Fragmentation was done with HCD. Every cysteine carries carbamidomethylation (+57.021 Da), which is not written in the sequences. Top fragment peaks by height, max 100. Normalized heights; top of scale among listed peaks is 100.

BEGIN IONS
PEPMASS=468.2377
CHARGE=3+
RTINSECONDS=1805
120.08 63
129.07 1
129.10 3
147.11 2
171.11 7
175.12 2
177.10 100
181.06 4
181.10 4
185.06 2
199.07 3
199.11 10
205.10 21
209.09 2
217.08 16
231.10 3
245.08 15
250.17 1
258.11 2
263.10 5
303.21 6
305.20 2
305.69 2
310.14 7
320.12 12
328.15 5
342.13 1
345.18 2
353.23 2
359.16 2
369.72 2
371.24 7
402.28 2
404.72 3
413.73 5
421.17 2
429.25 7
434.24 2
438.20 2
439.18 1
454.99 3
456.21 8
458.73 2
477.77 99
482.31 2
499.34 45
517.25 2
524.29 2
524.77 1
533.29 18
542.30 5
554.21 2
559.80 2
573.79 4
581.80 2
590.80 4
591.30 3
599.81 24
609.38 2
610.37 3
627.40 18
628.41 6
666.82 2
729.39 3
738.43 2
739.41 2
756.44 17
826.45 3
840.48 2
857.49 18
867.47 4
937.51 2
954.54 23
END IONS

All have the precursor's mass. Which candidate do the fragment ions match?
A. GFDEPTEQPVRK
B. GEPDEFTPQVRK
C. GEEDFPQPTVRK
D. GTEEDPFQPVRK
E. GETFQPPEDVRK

A - GFDEPTEQPVRK.

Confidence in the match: 0.99
Ions assigned:
m/z 177.10: a2
m/z 477.77: y8(2+)
m/z 120.08: Imm-F
m/z 499.34: y4
m/z 599.81: y10(2+)
m/z 954.54: y8
m/z 205.10: b2
m/z 627.40: y5
m/z 857.49: y7
m/z 533.29: y9-H2O(2+)
m/z 756.44: y6
m/z 217.08: DE-CO internal
m/z 245.08: DE internal
m/z 320.12: b3
m/z 199.11: PT internal
m/z 456.21: PTEQ internal
m/z 310.14: EPT-H2O internal
m/z 171.11: PT-CO internal
m/z 429.25: y7(2+)
m/z 303.21: y2
m/z 328.15: EPT internal
m/z 263.10: FD internal
m/z 542.30: y9(2+)
m/z 181.10: PT-H2O internal
m/z 590.80: y10-H2O(2+)
m/z 591.30: y10-NH3(2+)
m/z 231.10: TE internal
m/z 129.10: y1-H2O
m/z 610.37: y5-NH3
m/z 353.23: PVR internal
m/z 305.69: y5-NH3(2+)
m/z 369.72: y6-H2O(2+)
m/z 738.43: y6-H2O
m/z 739.41: y6-NH3
m/z 402.28: y3
m/z 147.11: y1
m/z 937.51: y8-NH3
m/z 482.31: y4-NH3
m/z 258.11: EQ internal
m/z 359.16: TEQ internal
m/z 250.17: y4(2+)
m/z 342.13: DEP internal